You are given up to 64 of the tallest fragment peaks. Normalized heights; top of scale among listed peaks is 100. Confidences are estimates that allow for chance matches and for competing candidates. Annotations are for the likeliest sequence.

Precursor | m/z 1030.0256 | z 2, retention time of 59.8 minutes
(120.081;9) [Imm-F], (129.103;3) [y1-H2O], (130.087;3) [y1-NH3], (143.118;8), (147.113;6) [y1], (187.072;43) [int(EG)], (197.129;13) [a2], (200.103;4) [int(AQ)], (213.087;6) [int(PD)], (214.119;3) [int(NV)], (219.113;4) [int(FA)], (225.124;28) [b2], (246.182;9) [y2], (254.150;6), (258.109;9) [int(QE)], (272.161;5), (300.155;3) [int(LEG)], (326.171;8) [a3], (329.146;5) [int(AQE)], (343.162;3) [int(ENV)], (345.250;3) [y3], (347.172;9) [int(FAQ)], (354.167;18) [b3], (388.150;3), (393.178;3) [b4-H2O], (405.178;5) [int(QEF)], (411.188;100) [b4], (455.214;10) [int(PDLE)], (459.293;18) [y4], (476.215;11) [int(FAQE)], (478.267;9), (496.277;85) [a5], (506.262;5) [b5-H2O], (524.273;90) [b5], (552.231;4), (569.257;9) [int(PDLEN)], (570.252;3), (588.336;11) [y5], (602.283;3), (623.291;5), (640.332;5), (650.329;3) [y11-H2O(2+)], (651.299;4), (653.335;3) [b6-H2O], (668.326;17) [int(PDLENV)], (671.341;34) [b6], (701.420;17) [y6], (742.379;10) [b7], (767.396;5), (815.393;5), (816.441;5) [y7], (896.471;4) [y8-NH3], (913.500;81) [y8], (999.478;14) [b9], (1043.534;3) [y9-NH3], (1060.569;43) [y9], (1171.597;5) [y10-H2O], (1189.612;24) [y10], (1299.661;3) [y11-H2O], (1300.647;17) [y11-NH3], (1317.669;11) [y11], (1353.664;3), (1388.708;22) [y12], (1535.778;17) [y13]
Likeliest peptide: [Gln->pyro-Glu]-QLEGIFAQEFPDLENVVK
Estimated probability: 0.99
Modified residues: cyclisation to pyroglutamate on the N-terminus; Elemental formula: C95H143N21O30; Error: +2.8 ppm; Share of listed intensity explained: 93%; Organism: Homo sapiens; Measured neutral mass: 2058.037 Da

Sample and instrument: The specimen is from Homo sapiens. Fragmentation method: HCD.